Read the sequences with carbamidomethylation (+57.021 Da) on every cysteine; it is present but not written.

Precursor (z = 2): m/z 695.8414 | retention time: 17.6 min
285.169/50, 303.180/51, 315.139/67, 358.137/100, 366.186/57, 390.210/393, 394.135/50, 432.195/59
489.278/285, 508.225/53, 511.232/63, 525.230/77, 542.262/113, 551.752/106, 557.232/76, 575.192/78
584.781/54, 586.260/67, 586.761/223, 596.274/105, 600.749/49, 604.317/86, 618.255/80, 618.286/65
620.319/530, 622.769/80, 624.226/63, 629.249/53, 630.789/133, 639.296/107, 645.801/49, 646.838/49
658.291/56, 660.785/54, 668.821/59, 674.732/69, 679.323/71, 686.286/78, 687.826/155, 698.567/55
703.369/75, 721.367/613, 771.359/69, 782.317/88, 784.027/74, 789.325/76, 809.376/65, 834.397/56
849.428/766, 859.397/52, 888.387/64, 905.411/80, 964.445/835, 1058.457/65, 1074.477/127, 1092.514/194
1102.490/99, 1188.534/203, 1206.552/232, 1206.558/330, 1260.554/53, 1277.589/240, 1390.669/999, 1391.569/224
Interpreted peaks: y(2) +QR 303.180; y(3) +S 390.210; y(4) +V 489.278; y(5) +M 620.319; y(6) +T 721.367; y(7) +Q 849.428; y(8) +D 964.445; y(9) +Q 1092.514; y(10) +N 1206.552; y(11) +A 1277.589; y(11)^2 639.296; b(5) 542.262; b(7) +QT 771.359; y(2)-18 285.169; y(10)-18 1188.534; y(11)-17 1260.554; y(11)-17^2 630.789; b(5)-17 525.230; precursor 1390.669; int. NQD 358.137
What it could be:
  IANQDQTMVSQR | 99%
PTMs: none | Molecular formula: C55H95N19O21S | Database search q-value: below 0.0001 | Residues the ladder does not order: Q11-R12

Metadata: The biological source of the sample is Adineta vaga. Soluble protein extraction by Dounce lysis, dialysis, FASP tryptic digestion, nanoUHPLC (C18 25 cm) on timsTOF Pro (Bruker) nanoLC-MS/MS. Recorded for this sample: material: whole animal soluble protein extract. Enzymatic digestion was performed using trypsin. The spectra were recorded on timsTOF Pro.